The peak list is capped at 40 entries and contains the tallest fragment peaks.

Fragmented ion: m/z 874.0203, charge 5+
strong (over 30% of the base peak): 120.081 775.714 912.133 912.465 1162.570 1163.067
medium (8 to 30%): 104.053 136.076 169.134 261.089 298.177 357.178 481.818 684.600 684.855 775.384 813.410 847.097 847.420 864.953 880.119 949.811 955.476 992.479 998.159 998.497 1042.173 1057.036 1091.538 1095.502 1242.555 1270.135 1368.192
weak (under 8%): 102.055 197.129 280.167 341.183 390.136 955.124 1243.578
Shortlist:
- LNEIDFYEAFMEEPVTIPDKPNSEEEIVN(+0.98)FVEEHRR 35%
- LNEIDFYEAFMEEPVTIPDKPN(+0.98)SEEEIVNFVEEHRR 30%
- LNEIDFYEAFMEEPVTIPDKPNSEEEIVNFVEEHRR selected as M+1 25%
Species: Homo sapiens
Assignments for the leading candidate: 102.055: imm E | 104.053: imm M | 120.081: imm F | 136.076: imm Y | 169.134: PV-CO internal | 197.129: PV internal | 280.167: PVT-H2O internal | 298.177: PVT internal | 341.183: PDK internal | 357.178: b3 | 390.136: MEE internal | 775.714: y19+++ | 813.410: y20+++ | 847.097: y21+++ | 880.119: y22+++ | 912.465: y23+++ | 955.476: y24+++ | 998.497: y25+++ | 1042.173: y26+++ | 1057.036: y17++ | 1095.502: b9 | 1163.067: y19++ | 1270.135: y21++ | 1368.192: y23++

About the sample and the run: The material is from Homo sapiens. Proteolytic enzyme: trypsin. Tandem mass spectra were obtained by HCD.